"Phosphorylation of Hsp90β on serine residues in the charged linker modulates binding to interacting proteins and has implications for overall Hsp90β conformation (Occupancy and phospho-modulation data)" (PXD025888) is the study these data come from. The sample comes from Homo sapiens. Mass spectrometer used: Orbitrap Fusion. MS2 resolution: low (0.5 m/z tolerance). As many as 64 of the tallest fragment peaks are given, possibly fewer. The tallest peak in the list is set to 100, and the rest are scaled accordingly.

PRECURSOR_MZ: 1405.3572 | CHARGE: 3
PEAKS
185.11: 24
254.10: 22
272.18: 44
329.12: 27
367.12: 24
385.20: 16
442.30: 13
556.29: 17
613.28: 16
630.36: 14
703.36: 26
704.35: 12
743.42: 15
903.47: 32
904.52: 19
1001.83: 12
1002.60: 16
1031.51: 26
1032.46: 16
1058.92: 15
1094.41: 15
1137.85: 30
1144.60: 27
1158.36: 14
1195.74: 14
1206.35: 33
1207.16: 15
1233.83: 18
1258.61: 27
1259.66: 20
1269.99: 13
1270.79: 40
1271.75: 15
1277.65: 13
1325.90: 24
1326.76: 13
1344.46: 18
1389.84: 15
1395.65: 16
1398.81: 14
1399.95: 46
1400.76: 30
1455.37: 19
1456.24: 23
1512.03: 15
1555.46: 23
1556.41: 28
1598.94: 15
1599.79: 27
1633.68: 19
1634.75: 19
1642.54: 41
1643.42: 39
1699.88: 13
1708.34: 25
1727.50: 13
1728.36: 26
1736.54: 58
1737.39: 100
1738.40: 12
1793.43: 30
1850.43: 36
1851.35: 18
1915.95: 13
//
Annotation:
329.12 y3
442.30 y4
556.29 y5
703.36 y6
903.47 y8
1031.51 y9
1144.60 y10
1258.61 y11
1395.65 y12
1915.95 y18
1058.92 y20²⁺
1094.41 y21²⁺
1137.85 y22²⁺
1206.35 y23²⁺
1269.99 y25²⁺
1455.37 y28²⁺
1512.03 y29²⁺
1555.46 y30²⁺
1598.94 y31²⁺
1642.54 y32²⁺
1736.54 y34²⁺
1195.74 y35³⁺
1233.83 y36³⁺
385.20 b4
630.36 b6
743.42 b7
1699.88 b34²⁺
1727.50 y34-H2O²⁺
367.12 b4-H2O
613.28 b6-NH3
185.11 y1 or b2
254.10 b3-H2O or y2-H2O
272.18 y2 or b3
1277.65 a13 or y37³⁺
704.35 y6 M+1
904.52 y8 M+1
1032.46 y9 M+1
1259.66 y11 M+1
Plausible peptides:
  LASLMNLGMSSSLNQQGAHSALSSASTSSHNLQSIFNIGSR(+10.01) - 98%
PTMs: a heavy SILAC label on R41; Theoretical neutral mass: 4213.0520 Da; Mass error: -0.5 ppm; Share of listed intensity explained: 55%; Backbone bonds with an ion: 25 of 40; Source protein: Matrin-3 (MATR3, P43243); Precursor neutral mass: 4213.050 Da